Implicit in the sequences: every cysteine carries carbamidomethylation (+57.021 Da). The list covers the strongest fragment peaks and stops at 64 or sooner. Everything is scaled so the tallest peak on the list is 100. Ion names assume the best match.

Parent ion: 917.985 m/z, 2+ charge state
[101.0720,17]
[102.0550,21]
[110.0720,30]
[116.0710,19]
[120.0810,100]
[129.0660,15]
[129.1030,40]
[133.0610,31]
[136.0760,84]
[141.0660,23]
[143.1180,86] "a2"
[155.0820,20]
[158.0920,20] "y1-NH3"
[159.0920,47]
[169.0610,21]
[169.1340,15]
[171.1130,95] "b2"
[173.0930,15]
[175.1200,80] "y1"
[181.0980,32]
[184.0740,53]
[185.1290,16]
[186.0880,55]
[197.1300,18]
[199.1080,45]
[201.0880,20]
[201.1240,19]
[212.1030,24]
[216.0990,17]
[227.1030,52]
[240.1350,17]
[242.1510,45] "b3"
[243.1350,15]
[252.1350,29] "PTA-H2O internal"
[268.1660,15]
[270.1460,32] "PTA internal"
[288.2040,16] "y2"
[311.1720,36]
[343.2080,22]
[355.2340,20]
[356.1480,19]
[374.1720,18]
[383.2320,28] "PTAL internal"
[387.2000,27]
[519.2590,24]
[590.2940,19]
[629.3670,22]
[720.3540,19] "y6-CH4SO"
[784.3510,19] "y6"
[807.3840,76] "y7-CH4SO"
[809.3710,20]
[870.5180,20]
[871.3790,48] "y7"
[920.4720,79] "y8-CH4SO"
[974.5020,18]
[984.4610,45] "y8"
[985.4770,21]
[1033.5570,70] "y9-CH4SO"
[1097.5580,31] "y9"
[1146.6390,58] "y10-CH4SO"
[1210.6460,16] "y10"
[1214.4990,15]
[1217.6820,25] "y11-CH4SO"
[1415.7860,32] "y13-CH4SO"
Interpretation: GLANPTALLLSSM[+15.9949]MMLR 40%; alternatively GLANPTALLLSSMM[+15.9949]MLR 35%; alternatively GLANPTALLLSSMMM[+15.9949]LR 20%
Protein: Isocitrate dehydrogenase [NAD] subunit 2, mitochondrial (tca-4, Q7S9K8) | Taxon: Neurospora crassa | Measured neutral mass: 1833.955 Da

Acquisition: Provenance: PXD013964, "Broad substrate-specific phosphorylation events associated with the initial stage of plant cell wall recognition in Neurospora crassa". The analysed material came from Neurospora crassa. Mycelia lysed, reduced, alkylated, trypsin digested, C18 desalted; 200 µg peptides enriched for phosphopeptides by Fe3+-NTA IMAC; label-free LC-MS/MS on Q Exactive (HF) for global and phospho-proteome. Peptides were produced with trypsin as the protease.